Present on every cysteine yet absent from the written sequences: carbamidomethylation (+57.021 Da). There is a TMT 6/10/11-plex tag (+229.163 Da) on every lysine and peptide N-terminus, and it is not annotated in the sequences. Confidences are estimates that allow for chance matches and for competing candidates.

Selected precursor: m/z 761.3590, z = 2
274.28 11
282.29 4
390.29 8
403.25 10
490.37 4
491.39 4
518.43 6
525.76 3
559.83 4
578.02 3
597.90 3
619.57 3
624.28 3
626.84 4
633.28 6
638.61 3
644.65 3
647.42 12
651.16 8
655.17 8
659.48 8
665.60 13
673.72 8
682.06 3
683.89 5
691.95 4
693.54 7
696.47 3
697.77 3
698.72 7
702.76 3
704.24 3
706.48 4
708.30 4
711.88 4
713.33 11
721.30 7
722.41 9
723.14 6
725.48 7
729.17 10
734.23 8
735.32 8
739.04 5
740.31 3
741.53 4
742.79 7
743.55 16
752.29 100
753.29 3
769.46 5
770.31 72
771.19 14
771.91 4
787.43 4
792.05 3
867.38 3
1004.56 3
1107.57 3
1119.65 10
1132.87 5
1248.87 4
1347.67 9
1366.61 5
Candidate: CQHDPHDEVR
Confidence: 99%
Molecular formula: C59[13C]4H97N20[15N]O21S; Theoretical neutral mass: 1520.6993 Da; Precursor error: +2.7 ppm; Explained intensity: 27%; Cleavages seen: 5 of 9; Measured neutral mass: 1520.703 Da
Fragment assignments:
274.28	y2
390.29	b1
403.25	y3
490.37	a2
735.32	y6-NH3
770.31	b4
771.19	b4 13C
1119.65	b7
1347.67	b9

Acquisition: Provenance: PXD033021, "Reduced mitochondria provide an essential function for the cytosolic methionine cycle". The sample comes from Paratrimastix pyriformis. Peptides were produced with trypsin as the protease. The instrument was Orbitrap Fusion, and the fragmentation method was CID. Low-resolution MS/MS; allow 0.5 m/z on fragment masses.